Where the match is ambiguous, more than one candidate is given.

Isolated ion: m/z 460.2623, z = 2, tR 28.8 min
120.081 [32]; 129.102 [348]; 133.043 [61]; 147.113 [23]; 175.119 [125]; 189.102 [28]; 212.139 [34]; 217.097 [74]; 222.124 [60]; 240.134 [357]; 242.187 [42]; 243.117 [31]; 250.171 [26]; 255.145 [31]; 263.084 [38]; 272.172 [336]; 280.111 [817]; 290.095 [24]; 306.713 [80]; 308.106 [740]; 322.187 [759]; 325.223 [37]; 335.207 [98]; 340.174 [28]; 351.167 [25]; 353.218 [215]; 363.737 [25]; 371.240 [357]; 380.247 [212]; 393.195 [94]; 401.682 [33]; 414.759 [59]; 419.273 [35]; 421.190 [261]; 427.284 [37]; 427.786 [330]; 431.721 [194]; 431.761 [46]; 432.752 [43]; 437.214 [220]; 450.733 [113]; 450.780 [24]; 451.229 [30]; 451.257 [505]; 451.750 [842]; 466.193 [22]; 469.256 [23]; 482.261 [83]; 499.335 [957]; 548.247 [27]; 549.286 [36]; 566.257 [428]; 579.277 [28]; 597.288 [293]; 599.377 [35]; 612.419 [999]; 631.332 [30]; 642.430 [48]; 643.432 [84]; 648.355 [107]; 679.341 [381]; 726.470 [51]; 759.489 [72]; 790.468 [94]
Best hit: C(cam)FIKVPR 99%
Chemical formula: C42H70N12O9S
Fragment matches: 120.08 Imm-F | 133.04 a1 | 175.12 y1 | 242.19 int(IK) | 250.17 y4++ | 255.15 y2-NH3 | 272.17 y2 | 280.11 a2 | 290.10 b2-H2O | 306.71 y5++ | 308.11 b2 | 325.22 int(KVP) | 371.24 y3 | 380.25 y6++ | 393.20 a3 | 421.19 b3 | 451.26 prec-H2O++ | 451.75 prec-NH3++ | 499.34 y4 | 549.29 b4 | 612.42 y5 | 631.33 b5-NH3 | 648.36 b5 | 759.49 y6

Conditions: Note that fragmentation was by HCD. These are synthetic peptides, not a digest.